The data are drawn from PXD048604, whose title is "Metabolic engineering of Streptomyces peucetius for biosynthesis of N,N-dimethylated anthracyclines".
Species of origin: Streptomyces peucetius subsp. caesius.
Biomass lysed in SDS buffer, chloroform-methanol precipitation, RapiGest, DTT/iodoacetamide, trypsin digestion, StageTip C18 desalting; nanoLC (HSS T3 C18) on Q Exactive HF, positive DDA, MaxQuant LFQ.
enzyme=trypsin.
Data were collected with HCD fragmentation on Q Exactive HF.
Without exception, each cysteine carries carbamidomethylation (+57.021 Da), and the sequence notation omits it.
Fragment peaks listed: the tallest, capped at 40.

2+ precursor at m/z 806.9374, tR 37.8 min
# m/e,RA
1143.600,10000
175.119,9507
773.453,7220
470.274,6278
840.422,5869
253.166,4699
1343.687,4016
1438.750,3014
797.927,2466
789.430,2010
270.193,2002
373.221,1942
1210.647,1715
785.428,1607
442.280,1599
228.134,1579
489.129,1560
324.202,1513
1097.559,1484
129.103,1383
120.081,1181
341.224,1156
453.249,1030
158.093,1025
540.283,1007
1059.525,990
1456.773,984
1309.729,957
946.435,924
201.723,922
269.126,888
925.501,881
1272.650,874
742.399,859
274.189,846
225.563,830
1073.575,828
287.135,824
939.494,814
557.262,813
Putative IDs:
- LRAEPSADVTGLVER | almost certain, 99%
Calculated monoisotopic mass: 1611.8580 Da; Precursor error: +1.4 ppm; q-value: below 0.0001; Residues the ladder does not order: L1-R2, P5-D8, T10-G11
Peaks accounted for:
mz,ion
158.09,y1-NH3
175.12,y1
253.17,b2-NH3
270.19,b2
287.14,y2-NH3
324.20,b3-NH3
442.28,a4
453.25,b4-NH3
470.27,b4
540.28,b11-H2O^2+
773.45,y7
797.93,p-H2O^2+
840.42,b8
939.49,b9
1097.56,b11
1143.60,y11
1210.65,b12
1272.65,y12
1309.73,b13
1343.69,y13
1438.75,b14